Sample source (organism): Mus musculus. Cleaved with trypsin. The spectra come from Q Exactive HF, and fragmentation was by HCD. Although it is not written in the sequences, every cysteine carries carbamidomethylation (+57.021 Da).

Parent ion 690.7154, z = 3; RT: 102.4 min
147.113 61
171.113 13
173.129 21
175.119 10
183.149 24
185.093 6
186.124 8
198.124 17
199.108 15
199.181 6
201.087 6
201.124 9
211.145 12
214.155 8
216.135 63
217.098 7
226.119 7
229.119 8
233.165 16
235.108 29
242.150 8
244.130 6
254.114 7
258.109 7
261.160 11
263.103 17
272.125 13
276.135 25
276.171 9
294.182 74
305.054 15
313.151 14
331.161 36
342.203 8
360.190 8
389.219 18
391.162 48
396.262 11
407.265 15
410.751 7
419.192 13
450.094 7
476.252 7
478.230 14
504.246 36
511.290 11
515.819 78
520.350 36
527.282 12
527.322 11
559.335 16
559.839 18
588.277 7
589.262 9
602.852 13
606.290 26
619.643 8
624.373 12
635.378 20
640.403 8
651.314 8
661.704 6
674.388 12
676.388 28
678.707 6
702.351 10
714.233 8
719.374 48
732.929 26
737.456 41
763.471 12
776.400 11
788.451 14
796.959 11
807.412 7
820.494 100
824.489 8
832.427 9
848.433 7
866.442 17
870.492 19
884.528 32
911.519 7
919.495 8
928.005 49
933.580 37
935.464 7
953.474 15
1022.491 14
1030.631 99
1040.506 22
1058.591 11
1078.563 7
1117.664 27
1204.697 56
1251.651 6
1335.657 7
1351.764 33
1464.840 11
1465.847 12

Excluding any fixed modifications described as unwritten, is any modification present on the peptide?
The answer is no.

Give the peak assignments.
y1 +K 147.113 | y2 +F 294.182 | y3 +L 407.265 | y4 +L 520.350 | y5 +D 635.378 | y6 +K 763.471 | y7 +G 820.494 | y7^2+ 410.751 | y8 +L 933.580 | y9 +P 1030.631 | y9^2+ 515.819 | y10 +S 1117.664 | y10^2+ 559.335 | y11 +S 1204.697 | y11^2+ 602.852 | y12 +F 1351.764 | y12^2+ 676.388 | y13 +L 1464.840 | y13^2+ 732.929 | y14^2+ +Q 796.959 | y15^2+ +F 870.492 | y16^2+ +D 928.005 | y17^3+ +K 661.704 | b2 +SK 216.135 | b3 +D 331.161 | b4 +F 478.230 | b5 +Q 606.290 | b6 +L 719.374 | b6^2+ 360.190 | b7 +F 866.442 | b8 +S 953.474 | b9 +S 1040.506 | y2-H2O 276.171 | y14-NH3^2+ 788.451 | y16-NH3^2+ 919.495 | b2-H2O 198.124 | b2-NH3 199.108 | b3-H2O 313.151 | b5-H2O 588.277 | b5-NH3 589.262 | b6-NH3 702.351 | b7-H2O 848.433 | b8-H2O 935.464 | b9-H2O 1022.491 | LG internal 171.113 | PL-CO internal 183.149 | SP internal 185.093 | GK internal 186.124 | DL-CO internal 201.124 | PL internal 211.145 | QL-CO internal 214.155 | FS-H2O internal 217.098 | DL internal 229.119 | LF-CO internal 233.165 | FS internal 235.108 | QL internal 242.150 | KD internal 244.130 | SSP-H2O internal 254.114 | LF internal 261.160 | DF internal 263.103 | SSP internal 272.125 | FQ internal 276.135 | DLL internal 342.203 | FQL internal 389.219 | DFQ internal 391.162 | PLGK internal 396.262 | FSSP internal 419.192 | QLFS internal 476.252 | DFQL internal 504.246 | PLGKD internal 511.290 | PLGKDL internal 624.373 | y10^2+ isotope 559.839 | y13 isotope 1465.847

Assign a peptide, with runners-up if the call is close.
SKDFQLFSSPLGKDLLFK [0.99]